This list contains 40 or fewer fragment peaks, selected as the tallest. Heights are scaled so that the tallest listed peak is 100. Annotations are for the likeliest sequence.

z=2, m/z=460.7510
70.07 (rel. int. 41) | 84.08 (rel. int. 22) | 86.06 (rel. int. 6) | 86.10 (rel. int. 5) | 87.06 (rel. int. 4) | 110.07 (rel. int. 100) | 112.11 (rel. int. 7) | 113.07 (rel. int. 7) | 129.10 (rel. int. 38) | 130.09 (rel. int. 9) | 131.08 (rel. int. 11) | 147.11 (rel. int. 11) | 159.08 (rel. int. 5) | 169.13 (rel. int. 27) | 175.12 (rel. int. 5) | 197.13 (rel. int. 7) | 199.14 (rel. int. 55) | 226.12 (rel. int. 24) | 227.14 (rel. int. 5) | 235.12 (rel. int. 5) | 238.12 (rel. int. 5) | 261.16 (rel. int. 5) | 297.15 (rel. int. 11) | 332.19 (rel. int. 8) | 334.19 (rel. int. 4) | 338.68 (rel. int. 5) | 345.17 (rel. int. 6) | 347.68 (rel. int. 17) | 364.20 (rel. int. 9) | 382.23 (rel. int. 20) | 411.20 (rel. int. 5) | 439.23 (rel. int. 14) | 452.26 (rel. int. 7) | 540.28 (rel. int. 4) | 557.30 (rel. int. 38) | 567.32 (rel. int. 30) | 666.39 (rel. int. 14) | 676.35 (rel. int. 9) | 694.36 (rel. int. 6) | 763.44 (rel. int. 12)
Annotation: y1 (147.11), y2 (261.16), y3 (332.19), y5 (557.30), y6 (694.36), y6++ (347.68), b2 (227.14), b3 (364.20), y1-H2O (129.10), y1-NH3 (130.09), y5-NH3 (540.28), a1 (86.06), a2 (199.14), internal PQ (226.12), internal HP (235.12), internal PQA (297.15), internal PQAN (411.20), immonium P (70.07), immonium K-NH3 (84.08), immonium L/I (86.10), immonium N (87.06), immonium H (110.07)
Top hit: (+26)-SIHPQANK, leaning, 80%
Observed mass: 919.487 Da

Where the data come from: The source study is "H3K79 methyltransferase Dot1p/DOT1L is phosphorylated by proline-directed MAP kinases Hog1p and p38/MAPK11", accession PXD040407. The biological source of the sample is Saccharomyces cerevisiae. Experimental condition: material: purified Dot1p protein (gel band). The peptides come from proteins digested with trypsin. The instrument in this experiment was Q Exactive HF.